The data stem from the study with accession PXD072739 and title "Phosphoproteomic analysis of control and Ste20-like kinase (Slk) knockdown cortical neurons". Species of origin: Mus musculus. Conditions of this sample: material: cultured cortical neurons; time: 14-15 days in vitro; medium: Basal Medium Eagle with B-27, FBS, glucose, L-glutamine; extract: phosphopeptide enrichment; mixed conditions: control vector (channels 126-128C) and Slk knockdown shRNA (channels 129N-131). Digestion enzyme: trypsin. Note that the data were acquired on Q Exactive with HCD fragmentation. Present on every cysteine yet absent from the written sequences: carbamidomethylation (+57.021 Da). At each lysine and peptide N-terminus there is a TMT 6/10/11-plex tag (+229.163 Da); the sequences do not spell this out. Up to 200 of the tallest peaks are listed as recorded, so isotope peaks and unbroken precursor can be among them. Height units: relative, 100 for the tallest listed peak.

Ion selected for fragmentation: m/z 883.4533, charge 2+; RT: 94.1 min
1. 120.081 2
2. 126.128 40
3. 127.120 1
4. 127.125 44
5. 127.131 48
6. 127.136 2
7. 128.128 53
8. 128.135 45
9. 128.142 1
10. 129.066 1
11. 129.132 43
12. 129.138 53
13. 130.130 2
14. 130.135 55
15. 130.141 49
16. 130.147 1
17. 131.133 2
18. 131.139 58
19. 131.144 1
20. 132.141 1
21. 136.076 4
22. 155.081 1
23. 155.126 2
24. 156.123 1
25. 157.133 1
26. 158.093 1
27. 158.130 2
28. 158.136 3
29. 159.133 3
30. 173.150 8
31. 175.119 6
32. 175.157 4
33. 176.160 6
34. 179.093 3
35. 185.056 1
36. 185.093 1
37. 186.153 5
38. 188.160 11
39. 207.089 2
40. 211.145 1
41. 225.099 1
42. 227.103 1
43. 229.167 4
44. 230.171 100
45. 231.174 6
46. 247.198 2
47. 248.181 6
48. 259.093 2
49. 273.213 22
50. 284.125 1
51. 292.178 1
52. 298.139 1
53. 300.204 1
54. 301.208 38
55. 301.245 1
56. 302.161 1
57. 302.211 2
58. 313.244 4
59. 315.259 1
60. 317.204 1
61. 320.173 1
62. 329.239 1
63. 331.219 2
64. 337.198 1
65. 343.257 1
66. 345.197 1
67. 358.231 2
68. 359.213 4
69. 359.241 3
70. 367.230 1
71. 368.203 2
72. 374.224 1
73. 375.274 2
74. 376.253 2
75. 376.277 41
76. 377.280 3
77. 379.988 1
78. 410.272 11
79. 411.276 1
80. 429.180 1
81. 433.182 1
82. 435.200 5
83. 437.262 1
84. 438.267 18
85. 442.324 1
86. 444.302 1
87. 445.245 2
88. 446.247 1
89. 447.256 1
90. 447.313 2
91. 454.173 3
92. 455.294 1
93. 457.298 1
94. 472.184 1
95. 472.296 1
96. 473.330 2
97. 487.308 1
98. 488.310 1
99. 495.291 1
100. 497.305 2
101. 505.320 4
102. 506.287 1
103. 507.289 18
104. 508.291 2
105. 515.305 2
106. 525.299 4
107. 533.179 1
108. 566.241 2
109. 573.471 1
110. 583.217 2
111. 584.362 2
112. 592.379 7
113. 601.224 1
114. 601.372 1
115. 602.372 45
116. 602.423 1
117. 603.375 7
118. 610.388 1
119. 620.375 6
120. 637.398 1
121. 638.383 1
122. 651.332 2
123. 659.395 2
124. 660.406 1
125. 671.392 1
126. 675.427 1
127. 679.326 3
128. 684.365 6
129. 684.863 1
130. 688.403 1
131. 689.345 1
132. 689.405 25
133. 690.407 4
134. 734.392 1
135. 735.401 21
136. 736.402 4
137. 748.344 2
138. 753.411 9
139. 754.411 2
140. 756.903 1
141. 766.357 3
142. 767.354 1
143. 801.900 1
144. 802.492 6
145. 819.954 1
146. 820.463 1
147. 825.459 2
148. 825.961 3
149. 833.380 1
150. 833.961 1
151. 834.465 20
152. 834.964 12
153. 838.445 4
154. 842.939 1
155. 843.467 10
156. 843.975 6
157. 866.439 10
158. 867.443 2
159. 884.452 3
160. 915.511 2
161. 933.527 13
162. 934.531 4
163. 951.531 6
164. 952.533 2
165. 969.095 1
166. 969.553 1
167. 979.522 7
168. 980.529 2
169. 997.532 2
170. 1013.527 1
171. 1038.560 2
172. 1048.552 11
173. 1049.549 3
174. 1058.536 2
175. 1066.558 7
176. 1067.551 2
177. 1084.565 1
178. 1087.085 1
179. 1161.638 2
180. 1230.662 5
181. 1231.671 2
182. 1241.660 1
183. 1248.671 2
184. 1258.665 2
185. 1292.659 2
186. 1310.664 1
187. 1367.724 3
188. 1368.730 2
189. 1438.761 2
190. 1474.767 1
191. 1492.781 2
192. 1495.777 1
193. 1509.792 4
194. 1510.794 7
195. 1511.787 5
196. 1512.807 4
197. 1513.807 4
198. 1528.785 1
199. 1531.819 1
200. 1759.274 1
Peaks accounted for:
ion	m/z
y1 +K	376.277
y2 +E	505.320
y3 +P	602.372
y4 +S	689.405
y5 +L	802.492
y6 +M	933.527
y7 +D	1048.552
y8 +L	1161.638
b1 +A	301.208
b2 +H	438.267
b5 +S(ph)LD	833.380
y2-H2O	487.308
y3-H2O	584.362
y4-H2O	671.392
y6-H2O	915.511
y9-H3PO4	1230.662
y10-H3PO4	1367.724
y10-H3PO4 2+	684.365
b3-H3PO4	507.289
b4-H3PO4	620.375
b5-H3PO4	735.401
b5-H3PO4 2+	368.203
b6-H3PO4	866.439
b7-H3PO4	979.522
b8-H3PO4	1066.558
b10-H3PO4	1292.659
a1	273.213
a2	410.272
precursor-H3PO4 2+	834.465
int(SP)	185.093
int(PE)	227.103
int(HS(ph)LD)	533.179
whole tag	230.171
reporter ion	126.128
reporter ion	127.120
reporter ion	127.125
reporter ion	127.131
reporter ion	127.136
reporter ion	128.128
reporter ion	128.135
reporter ion	128.142
reporter ion	129.132
reporter ion	129.138
reporter ion	130.130
reporter ion	130.135
reporter ion	130.141
reporter ion	130.147
reporter ion	131.133
reporter ion	131.139
reporter ion	131.144
reporter ion isotope	132.141
whole tag isotope	231.174
b1 isotope	302.211
y1 isotope	377.280
a2 isotope	411.276
b3-H3PO4 isotope	508.291
y3 isotope	603.375
y10-H3PO4 2+ isotope	684.863
y4 isotope	690.407
b5-H3PO4 isotope	736.402
precursor-H3PO4 2+ isotope	834.964
b6-H3PO4 isotope	867.443
y6 isotope	934.531
b7-H3PO4 isotope	980.529
y7 isotope	1049.549
y9-H3PO4 isotope	1231.671
y10-H3PO4 isotope	1368.730
Leading candidate: AHS(ph)LDMLSPEK
Conf.: 0.99
Alternatives: none in contention
Mods: phosphorylation on S3; Elemental formula: C68[13C]8H127N16[15N]2O25PS; Theoretical neutral mass: 1764.8887 Da; Intensity explained: 77%; Bonds covered: 10 of 10; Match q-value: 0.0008; Protein: Potassium channel subfamily K member 10 (Kcnk10, Q8BUW1); Residues: 383-393; Taxon: Mus musculus; Precursor neutral mass: 1764.892 Da